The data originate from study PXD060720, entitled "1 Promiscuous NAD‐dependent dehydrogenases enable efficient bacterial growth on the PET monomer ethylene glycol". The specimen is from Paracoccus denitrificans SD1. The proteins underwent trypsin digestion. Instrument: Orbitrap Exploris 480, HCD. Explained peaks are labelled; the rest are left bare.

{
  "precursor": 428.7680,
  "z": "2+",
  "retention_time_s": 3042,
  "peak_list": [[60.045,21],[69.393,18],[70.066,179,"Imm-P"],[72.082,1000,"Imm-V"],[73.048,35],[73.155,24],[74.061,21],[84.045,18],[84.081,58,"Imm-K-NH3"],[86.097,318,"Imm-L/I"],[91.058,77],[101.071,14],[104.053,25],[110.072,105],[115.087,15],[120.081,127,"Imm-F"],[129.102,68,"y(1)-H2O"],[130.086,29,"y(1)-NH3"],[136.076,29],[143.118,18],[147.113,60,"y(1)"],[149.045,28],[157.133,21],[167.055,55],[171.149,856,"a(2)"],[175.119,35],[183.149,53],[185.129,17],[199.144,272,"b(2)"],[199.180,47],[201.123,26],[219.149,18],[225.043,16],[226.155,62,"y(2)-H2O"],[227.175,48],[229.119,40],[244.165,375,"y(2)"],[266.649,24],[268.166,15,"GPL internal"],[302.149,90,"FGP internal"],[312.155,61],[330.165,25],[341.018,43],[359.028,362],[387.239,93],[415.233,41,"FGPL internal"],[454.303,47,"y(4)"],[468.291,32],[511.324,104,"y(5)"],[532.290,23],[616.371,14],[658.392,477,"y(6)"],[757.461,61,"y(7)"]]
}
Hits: {"VVFGPLPK": "99%"}
Modified residues: none
Formula: C43H69N9O9
Calculated monoisotopic mass: 855.5218 Da
Precursor mass error: -0.4 ppm
Share of listed intensity explained: 74%
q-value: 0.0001
Organism: Paracoccus denitrificans
Neutral mass: 855.521 Da
Order not shown by the fragments: P5-L6